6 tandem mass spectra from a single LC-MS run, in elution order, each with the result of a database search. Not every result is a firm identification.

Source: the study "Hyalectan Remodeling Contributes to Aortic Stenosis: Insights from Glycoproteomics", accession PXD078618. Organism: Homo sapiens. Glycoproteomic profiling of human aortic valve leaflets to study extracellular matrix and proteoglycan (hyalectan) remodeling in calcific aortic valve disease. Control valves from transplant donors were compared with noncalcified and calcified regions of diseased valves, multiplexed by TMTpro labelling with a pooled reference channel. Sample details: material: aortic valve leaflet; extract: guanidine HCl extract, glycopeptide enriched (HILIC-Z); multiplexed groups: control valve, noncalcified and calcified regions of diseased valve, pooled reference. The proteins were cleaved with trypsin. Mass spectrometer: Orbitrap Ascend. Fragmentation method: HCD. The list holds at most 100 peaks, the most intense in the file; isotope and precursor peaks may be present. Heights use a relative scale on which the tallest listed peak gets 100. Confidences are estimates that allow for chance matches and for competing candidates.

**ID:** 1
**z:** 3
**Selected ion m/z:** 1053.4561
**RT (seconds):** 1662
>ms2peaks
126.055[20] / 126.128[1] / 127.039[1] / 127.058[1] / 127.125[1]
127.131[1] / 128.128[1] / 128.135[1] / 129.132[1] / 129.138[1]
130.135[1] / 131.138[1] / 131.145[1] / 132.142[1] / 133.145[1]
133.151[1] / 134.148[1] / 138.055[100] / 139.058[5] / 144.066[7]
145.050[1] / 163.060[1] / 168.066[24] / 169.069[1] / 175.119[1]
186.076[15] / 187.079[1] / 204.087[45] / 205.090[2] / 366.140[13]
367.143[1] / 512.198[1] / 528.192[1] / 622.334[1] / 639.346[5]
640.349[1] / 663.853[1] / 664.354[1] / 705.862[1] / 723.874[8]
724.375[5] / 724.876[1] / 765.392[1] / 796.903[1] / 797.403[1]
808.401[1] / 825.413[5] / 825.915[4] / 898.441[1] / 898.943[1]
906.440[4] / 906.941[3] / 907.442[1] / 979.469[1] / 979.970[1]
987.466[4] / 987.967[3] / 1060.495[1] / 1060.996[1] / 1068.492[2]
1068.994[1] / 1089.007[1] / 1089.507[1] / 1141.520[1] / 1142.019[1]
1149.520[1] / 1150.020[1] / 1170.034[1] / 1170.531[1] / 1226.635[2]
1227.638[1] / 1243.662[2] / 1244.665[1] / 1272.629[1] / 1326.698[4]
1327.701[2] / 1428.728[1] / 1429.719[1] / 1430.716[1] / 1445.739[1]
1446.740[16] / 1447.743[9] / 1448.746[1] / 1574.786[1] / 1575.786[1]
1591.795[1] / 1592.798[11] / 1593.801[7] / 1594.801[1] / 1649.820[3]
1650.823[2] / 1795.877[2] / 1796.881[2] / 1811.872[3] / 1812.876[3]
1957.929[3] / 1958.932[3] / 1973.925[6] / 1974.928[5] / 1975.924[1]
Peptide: no confident match
Neutral mass: 3157.346 Da

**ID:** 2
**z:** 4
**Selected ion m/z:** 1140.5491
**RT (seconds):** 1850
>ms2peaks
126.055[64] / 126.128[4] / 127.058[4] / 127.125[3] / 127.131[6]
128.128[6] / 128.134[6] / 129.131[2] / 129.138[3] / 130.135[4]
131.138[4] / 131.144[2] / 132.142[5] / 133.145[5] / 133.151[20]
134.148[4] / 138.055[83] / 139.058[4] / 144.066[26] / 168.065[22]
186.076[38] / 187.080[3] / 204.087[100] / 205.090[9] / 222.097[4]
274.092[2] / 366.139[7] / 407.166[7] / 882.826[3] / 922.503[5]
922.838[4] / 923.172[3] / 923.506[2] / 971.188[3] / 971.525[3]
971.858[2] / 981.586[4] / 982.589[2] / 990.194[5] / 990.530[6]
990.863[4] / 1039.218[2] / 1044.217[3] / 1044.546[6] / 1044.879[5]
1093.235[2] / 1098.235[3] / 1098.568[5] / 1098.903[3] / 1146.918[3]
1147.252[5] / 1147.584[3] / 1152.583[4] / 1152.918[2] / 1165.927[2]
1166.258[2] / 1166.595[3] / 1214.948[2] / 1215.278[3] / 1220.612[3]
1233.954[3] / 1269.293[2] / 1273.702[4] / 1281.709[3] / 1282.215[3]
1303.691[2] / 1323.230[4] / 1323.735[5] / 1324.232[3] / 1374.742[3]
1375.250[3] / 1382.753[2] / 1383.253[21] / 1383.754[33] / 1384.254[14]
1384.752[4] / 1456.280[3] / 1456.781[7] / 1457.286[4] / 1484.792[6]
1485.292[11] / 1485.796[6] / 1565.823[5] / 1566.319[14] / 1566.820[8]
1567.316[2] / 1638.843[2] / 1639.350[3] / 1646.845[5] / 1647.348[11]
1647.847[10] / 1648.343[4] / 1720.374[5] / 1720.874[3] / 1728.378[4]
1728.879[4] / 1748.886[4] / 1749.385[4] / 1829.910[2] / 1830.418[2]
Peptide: [TMTpro]-K[TMTpro]EDALNETRESETK[TMTpro] with an N-glycan of about 1997 Da, composition not settled
Confidence: probable
Not ruled out: none
Neutral mass: 4558.167 Da
Identified fragments: 126.128: reporter ion, 127.125: reporter ion, 127.131: reporter ion, 128.128: reporter ion, 128.134: reporter ion, 129.131: reporter ion, 129.138: reporter ion, 130.135: reporter ion, 131.138: reporter ion, 131.144: reporter ion, 132.142: reporter ion, 133.145: reporter ion, 133.151: reporter ion, 134.148: reporter ion, 138.055: ox HexNAc fragment, 139.058: ox HexNAc fragment M+1, 144.066: ox HexNAc fragment, 168.065: ox HexNAc-2H2O, 186.076: ox HexNAc-H2O, 187.080: ox HexNAc-H2O M+1, 204.087: ox HexNAc, 205.090: ox HexNAc M+1, 366.139: ox HexHexNAc, 922.503: Y1+++, 922.838: Y1+++ M+1, 923.172: Y1+++ M+2, 923.506: Y1+++ M+3, 971.188: Y1+Fuc+++, 971.525: Y1+Fuc+++ M+1, 971.858: Y1+Fuc+++ M+2, 981.586: b3, 982.589: b3 M+1, 990.194: Y2+++, 990.530: Y2+++ M+1, 990.863: Y2+++ M+2, 1044.217: Y3+++, 1044.546: Y3+++ M+1, 1044.879: Y3+++ M+2, 1098.235: Y4+++, 1098.568: Y4+++ M+1, 1098.903: Y4+++ M+2, 1281.709: Y0++, 1282.215: Y0++ M+1, 1383.253: Y1++, 1383.754: Y1++ M+1, 1384.254: Y1++ M+2, 1384.752: Y1++ M+3, 1456.280: Y1+Fuc++, 1456.781: Y1+Fuc++ M+1, 1457.286: Y1+Fuc++ M+2, 1484.792: Y2++, 1485.292: Y2++ M+1, 1485.796: Y2++ M+2, 1565.823: Y3++, 1566.319: Y3++ M+1, 1566.820: Y3++ M+2, 1567.316: Y3++ M+3, 1646.845: Y4++, 1647.348: Y4++ M+1, 1647.847: Y4++ M+2, 1648.343: Y4++ M+3

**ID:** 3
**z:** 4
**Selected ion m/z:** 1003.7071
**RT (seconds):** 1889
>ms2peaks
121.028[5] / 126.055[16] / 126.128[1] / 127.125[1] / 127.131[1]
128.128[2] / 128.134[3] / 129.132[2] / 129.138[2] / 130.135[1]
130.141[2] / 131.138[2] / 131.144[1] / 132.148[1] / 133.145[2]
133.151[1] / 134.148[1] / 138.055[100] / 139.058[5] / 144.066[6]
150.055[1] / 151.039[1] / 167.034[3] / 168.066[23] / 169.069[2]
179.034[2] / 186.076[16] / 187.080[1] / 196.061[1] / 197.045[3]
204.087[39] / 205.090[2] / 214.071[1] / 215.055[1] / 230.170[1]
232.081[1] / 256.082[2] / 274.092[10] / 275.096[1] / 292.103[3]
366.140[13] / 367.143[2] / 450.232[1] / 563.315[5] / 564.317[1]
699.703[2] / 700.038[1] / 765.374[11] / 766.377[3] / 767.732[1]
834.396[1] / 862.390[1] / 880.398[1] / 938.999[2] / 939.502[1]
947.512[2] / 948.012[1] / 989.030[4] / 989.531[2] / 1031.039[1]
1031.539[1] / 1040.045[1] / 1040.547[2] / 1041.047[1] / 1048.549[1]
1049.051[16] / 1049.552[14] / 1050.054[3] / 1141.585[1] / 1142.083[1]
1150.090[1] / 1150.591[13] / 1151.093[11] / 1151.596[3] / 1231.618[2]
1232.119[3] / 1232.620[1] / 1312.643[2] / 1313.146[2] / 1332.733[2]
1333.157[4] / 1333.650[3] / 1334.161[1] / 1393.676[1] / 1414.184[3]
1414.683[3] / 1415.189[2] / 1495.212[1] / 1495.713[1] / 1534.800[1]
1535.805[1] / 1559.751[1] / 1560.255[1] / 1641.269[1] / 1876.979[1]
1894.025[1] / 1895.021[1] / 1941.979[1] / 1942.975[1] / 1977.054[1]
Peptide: no confident match
Neutral mass: 4010.799 Da

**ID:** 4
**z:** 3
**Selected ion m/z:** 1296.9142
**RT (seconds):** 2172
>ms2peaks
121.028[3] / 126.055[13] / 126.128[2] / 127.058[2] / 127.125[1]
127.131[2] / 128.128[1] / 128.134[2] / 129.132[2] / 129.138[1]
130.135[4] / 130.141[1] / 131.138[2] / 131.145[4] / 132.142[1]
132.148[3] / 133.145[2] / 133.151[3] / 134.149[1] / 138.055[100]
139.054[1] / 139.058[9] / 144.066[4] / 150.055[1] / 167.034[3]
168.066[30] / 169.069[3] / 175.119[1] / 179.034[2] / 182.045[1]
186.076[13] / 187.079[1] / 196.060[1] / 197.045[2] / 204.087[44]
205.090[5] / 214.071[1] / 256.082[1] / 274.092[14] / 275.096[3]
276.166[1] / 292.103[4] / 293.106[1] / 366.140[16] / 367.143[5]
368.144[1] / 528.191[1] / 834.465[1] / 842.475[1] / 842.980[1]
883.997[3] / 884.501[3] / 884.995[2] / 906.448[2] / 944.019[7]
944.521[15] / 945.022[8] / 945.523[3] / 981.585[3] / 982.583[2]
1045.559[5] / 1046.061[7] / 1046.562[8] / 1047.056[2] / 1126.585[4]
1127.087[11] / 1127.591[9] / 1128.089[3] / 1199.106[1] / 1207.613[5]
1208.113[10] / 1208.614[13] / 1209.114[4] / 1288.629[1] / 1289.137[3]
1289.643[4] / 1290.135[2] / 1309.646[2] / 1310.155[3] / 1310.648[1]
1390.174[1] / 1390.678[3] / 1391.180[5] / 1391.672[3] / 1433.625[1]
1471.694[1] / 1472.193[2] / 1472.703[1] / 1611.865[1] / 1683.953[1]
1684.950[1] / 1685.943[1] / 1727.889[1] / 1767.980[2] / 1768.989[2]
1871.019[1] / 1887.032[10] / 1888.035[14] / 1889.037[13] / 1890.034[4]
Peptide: unknown
Neutral mass: 3887.721 Da

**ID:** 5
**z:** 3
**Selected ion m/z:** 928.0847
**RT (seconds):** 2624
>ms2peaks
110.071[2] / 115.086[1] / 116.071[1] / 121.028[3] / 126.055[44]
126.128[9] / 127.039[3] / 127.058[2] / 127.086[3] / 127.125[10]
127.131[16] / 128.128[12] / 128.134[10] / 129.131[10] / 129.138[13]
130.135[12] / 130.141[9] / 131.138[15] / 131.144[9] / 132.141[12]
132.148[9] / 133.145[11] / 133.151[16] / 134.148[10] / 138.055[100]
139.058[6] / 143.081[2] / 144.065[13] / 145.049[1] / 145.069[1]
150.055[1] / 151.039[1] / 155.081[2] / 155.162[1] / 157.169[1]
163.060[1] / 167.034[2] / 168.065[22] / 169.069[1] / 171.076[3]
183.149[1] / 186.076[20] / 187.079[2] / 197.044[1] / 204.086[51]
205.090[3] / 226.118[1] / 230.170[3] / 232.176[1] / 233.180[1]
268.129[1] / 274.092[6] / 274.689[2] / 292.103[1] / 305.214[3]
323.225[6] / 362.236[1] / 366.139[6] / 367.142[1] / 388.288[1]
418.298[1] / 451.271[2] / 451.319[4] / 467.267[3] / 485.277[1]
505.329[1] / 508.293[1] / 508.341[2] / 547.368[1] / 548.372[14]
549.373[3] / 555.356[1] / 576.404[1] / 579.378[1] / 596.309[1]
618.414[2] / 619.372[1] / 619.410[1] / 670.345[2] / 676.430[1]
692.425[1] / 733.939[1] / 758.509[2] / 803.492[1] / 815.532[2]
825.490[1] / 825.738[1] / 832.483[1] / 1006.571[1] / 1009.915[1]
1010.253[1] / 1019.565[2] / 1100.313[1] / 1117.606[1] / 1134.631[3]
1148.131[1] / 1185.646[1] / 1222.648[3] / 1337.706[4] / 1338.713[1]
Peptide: [TMTpro]-SIINATDP, glycosylated (about 1648 Da of glycan, composition uncertain)
Confidence: probable
Not ruled out: none
Neutral mass: 2781.232 Da
Identified fragments: 116.071: y1, 126.128: reporter ion, 127.125: reporter ion, 127.131: reporter ion, 128.128: reporter ion, 128.134: reporter ion, 129.131: reporter ion, 129.138: reporter ion, 130.135: reporter ion, 130.141: reporter ion, 131.138: reporter ion, 131.144: reporter ion, 132.141: reporter ion, 132.148: reporter ion, 133.145: reporter ion, 133.151: reporter ion, 134.148: reporter ion, 138.055: ox HexNAc fragment, 139.058: ox HexNAc fragment M+1, 144.065: ox HexNAc fragment, 145.069: ox HexNAc fragment M+1, 168.065: ox HexNAc-2H2O, 169.069: ox HexNAc-2H2O M+1, 186.076: ox HexNAc-H2O, 187.079: ox HexNAc-H2O M+1, 204.086: ox HexNAc, 205.090: ox HexNAc M+1, 305.214: intact tag, 366.139: ox HexHexNAc, 367.142: ox HexHexNAc M+1, 505.329: b2, 618.414: b3, 1019.565: b7, 1134.631: Y0, 1337.706: Y1, 1338.713: Y1 M+1

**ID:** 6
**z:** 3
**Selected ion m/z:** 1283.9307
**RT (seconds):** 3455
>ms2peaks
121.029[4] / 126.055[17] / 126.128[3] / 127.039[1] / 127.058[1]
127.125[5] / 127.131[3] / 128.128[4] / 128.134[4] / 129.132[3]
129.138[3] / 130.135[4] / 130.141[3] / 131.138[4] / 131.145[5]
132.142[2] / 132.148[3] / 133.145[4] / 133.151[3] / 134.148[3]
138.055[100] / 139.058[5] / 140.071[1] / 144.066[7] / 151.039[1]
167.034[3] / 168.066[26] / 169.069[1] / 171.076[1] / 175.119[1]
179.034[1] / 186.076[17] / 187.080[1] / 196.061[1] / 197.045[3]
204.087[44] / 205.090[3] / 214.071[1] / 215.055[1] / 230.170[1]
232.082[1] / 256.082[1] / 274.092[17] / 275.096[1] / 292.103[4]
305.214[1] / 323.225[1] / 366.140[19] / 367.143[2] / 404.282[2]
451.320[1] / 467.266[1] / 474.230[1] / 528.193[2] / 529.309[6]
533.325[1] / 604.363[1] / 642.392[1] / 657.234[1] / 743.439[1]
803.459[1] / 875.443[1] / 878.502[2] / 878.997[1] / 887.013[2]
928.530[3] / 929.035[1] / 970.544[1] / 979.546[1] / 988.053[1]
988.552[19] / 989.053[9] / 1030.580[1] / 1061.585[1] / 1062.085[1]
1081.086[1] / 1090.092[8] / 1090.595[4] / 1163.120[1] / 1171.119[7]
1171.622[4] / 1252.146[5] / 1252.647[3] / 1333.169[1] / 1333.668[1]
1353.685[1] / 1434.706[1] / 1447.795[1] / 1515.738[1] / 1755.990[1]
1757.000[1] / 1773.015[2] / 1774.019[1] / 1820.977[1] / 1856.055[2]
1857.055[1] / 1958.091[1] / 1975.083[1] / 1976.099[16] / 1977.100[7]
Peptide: [TMTpro]-VEAAQNLTLPGSLR, glycosylated (about 2077 Da of glycan, composition uncertain)
Confidence: probable
Not ruled out: none
Neutral mass: 3848.770 Da
Identified fragments: 126.128: reporter ion, 127.125: reporter ion, 127.131: reporter ion, 128.128: reporter ion, 128.134: reporter ion, 129.132: reporter ion, 129.138: reporter ion, 130.135: reporter ion, 130.141: reporter ion, 131.138: reporter ion, 131.145: reporter ion, 132.142: reporter ion, 132.148: reporter ion, 133.145: reporter ion, 133.151: reporter ion, 134.148: reporter ion, 138.055: ox HexNAc fragment, 139.058: ox HexNAc fragment M+1, 144.066: ox HexNAc fragment, 168.066: ox HexNAc-2H2O, 169.069: ox HexNAc-2H2O M+1, 175.119: y1, 186.076: ox HexNAc-H2O, 187.080: ox HexNAc-H2O M+1, 204.087: ox HexNAc, 205.090: ox HexNAc M+1, 305.214: intact tag, 366.140: ox HexHexNAc, 367.143: ox HexHexNAc M+1, 404.282: b1, 528.193: ox Hex2HexNAc, 529.309: y5, 533.325: b2, 887.013: Y0++, 988.552: Y1++, 989.053: Y1++ M+1, 1061.585: Y1+Fuc++, 1062.085: Y1+Fuc++ M+1, 1090.092: Y2++, 1090.595: Y2++ M+1, 1171.119: Y3++, 1171.622: Y3++ M+1, 1252.146: Y4++, 1252.647: Y4++ M+1, 1333.169: Y5++, 1333.668: Y5++ M+1, 1773.015: Y0, 1774.019: Y0 M+1, 1976.099: Y1, 1977.100: Y1 M+1